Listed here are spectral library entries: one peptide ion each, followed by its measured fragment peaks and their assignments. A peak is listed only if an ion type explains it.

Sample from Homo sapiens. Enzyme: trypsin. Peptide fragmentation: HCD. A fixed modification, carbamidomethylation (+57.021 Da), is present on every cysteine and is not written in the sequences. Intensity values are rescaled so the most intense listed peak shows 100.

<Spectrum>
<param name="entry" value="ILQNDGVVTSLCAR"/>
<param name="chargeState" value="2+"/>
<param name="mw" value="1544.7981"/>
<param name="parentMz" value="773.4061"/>
<masses>101.071 175.119 199.180 227.175 270.143 288.155 355.234 386.168 406.185 606.302 651.314 707.350 806.420 962.507 1077.533 1191.583 1319.627</masses>
<heights>52 10 37 24 20 7 20 7 11 21 24 71 100 64 28 58 21</heights>
<ann>"imm(Q)" "y1" "a2" "b2" "int(VTS-H2O)" "int(VTS)" "b3" "int(NDGV)" "y3" "y5" "y12-H2O++" "y6" "y7" "y9" "y10" "y11" "y12"</ann>
</Spectrum>
Reliability: 0.99

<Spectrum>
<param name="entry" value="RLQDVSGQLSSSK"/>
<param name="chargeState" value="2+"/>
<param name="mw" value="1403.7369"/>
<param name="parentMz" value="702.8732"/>
<masses>101.071 129.102 130.086 147.112 186.087 216.134 234.144 273.119 303.165 321.176 369.698 390.197 398.249 408.207 442.731 496.250 499.273 513.276 521.291 533.783 542.787 612.345 693.868 694.363 699.376 706.371 756.398 793.403 856.459 867.427 884.455 892.469 969.544 997.538 1056.575 1066.557 1084.570 1143.606 1153.592 1154.589 1171.602 1230.639 1240.625 1258.633</masses>
<heights>7 42 21 36 8 15 56 9 5 46 8 8 7 53 10 7 12 56 19 6 6 30 38 56 24 8 22 12 15 9 100 25 40 41 16 11 31 17 8 9 25 13 5 20</heights>
<ann>"imm(Q)" "y1-H2O" "y1-NH3" "y1" "int(GQ)" "y2-H2O" "y2" "int(SGQ)" "y3-H2O" "y3" "b7-H2O++" "y4-H2O" "b3" "y4" "b8++" "b4-NH3" "b9++" "b4" "y5" "b10-H2O++" "b10++" "b5" "precursor-H2O++" "precursor-NH3++" "b6" "y7" "b7" "y8" "a8" "b8-NH3" "b8" "y9" "a9" "b9" "a10" "b10-H2O" "b10" "a11" "b11-H2O" "b11-H2O 13C" "b11" "y12-H2O" "b12-H2O" "b12"</ann>
</Spectrum>
Reliability: 0.99

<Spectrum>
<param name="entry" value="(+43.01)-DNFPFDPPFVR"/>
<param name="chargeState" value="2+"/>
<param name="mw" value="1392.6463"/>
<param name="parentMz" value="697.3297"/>
<masses>217.133 245.128 255.072 256.055 273.082 360.154 392.155 420.150 487.757 561.290 598.333 615.360 730.387 877.455 974.506</masses>
<heights>5 3 4 2 32 9 7 5 10 2 3 100 5 4 36</heights>
<ann>"int(FP-CO)" "int(FP)" "b2-H2O" "b2-NH3" "b2" "int(PFD)" "a3" "b3" "y8++" "y9++" "y5-NH3" "y5" "y6" "y7" "y8"</ann>
</Spectrum>
Reliability: 0.99

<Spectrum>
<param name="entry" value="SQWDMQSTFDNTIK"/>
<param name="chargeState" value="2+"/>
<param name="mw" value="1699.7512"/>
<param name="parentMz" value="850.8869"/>
<masses>120.082 129.103 130.087 147.114 159.092 198.088 199.071 216.098 302.114 402.180 475.289 500.180 517.209 590.318 648.252 737.385 838.429 925.461 1036.499 1053.542 1184.562 1299.609</masses>
<heights>9 6 10 8 43 12 10 100 36 9 31 8 11 16 10 14 13 73 38 10 15 15</heights>
<ann>"imm(F)" "y1-H2O" "y1-NH3" "y1" "imm(W)" "b2-H2O" "b2-NH3" "b2" "int(WD)" "b3" "y4" "b4-NH3" "b4" "y5" "b5" "y6" "y7" "y8" "y9-NH3" "y9" "y10" "y11"</ann>
</Spectrum>
Reliability: 0.99

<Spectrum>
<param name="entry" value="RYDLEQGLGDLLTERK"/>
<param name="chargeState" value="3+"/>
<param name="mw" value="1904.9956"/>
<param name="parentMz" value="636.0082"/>
<masses>101.072 102.056 129.103 130.087 136.076 143.118 147.114 171.114 197.129 199.182 215.139 227.178 228.136 286.141 303.215 323.701 339.169 380.242 403.197 431.709 432.258 435.202 466.266 533.308 548.284 574.281 630.340 646.392 677.326 759.477 805.383 862.409 874.504 931.525 975.497 1101.634 1147.541</masses>
<heights>34 28 53 16 53 24 38 11 12 31 14 11 10 15 15 10 11 18 15 30 10 25 22 67 31 10 21 65 53 27 23 100 22 87 10 18 37</heights>
<ann>"imm(Q)" "imm(E)" "y1-H2O" "y1-NH3" "imm(Y)" "int(GL-CO)" "y1" "int(GL)" "int(LT-H2O)" "int(LL-CO)" "int(LT)" "int(LL)" "int(GLG)" "int(LGD)" "y2" "y5++" "b5++" "y6++" "b6++" "b7++" "y3" "b3" "y8++" "y4" "b4" "b10++" "precursor-NH3+++" "y5" "b5" "y6" "b6" "b7" "y7" "y8" "b8" "y10" "b10"</ann>
</Spectrum>
Reliability: 0.99

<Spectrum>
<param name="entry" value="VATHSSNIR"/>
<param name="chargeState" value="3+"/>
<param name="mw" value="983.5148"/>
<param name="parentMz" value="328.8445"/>
<masses>110.071 143.117 145.097 155.081 158.092 171.112 173.092 175.118 211.118 221.103 225.098 239.113 271.175 288.202 289.113 292.139 310.150 348.181 357.187 385.218 398.705 402.244 407.711 434.224 443.229 489.276 558.298 559.283 576.308 695.356 713.367</masses>
<heights>60 8 8 2 3 3 4 14 3 3 6 13 3 3 3 4 5 26 47 3 7 3 8 3 6 24 6 5 100 3 22</heights>
<ann>"imm(H)" "a2" "int(AT-CO)" "int(AT-H2O)" "y1-NH3" "b2" "int(AT)" "y1" "int(TH-CO)" "int(TH-H2O)" "int(HS)" "int(TH)" "y2-NH3" "y2" "int(SSN)" "int(ATH-H2O)" "int(ATH)" "y6-H2O++" "y6++" "y3-NH3" "y7-H2O++" "y3" "y7++" "y8-H2O++" "y8++" "y4" "y5-H2O" "y5-NH3" "y5" "y6-H2O" "y6"</ann>
</Spectrum>
Reliability: 0.99